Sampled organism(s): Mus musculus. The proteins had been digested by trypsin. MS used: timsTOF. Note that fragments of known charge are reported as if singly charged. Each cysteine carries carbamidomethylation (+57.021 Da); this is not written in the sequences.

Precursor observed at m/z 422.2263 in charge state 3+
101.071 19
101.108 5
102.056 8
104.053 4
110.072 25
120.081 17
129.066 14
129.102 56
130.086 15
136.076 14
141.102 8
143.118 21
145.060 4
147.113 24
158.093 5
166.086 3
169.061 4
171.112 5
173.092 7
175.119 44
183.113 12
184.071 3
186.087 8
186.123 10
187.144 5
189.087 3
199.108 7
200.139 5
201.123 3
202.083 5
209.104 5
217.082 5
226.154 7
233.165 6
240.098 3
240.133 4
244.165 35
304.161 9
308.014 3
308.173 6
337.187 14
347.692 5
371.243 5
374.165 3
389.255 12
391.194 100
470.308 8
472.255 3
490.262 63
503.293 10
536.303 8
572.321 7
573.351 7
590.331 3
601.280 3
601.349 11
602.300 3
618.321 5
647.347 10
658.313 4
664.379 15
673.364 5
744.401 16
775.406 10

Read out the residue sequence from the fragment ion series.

In neutral form, the 3+ precursor at m/z 422.2263 has a mass of 1263.657 Da.

y ions read from the C-terminal end; the starting point is water plus a proton (19.018):
y1 175.119: +156.101 = R
y2 304.161: +129.042 = E
y3 391.194: +87.033 = S
y4 490.262: +99.068 = V
y5 618.321: +128.059 = Q
The whole peptide (MH+) lies 646.34 above the last y ion, matching an open gap

The b ions, taken from the N-terminus, build up from a proton (1.007):
b 389.255: +388.248 = an open gap
b 503.293: +114.038 = tentatively N, or G + G
b 590.331: +87.038 = S
b 647.347: +57.016 = G
b 775.406: +128.059 = Q

So far the sequence reads [388.248][114.038]SGQVSER, with masses in place of the unread parts.

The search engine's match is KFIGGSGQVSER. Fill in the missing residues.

KFI weighs 388.247, for the gap of 388.248.
GG weighs 114.043, for the gap of 114.038.
Total: 1263.657 Da calculated, 1263.657 Da from the precursor.

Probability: 0.99
Matched peaks:
101.071  immonium Q
101.108  a1
102.056  immonium E
120.081  immonium F
143.118  internal IG-CO
145.060  internal GS
158.093  y1-NH3
171.112  internal IG
175.119  y1
184.071  internal GGS-H2O
186.087  internal GQ
186.123  b3-H2O^2
189.087  internal SE-CO
202.083  internal GGS
217.082  internal SE
304.161  y2
371.243  b3-H2O
374.165  y3-NH3
389.255  b3
391.194  y3
472.255  y4-H2O
490.262  y4
503.293  b5
572.321  b6-H2O
590.331  b6
618.321  y5
647.347  b7
658.313  y6-NH3
775.406  b8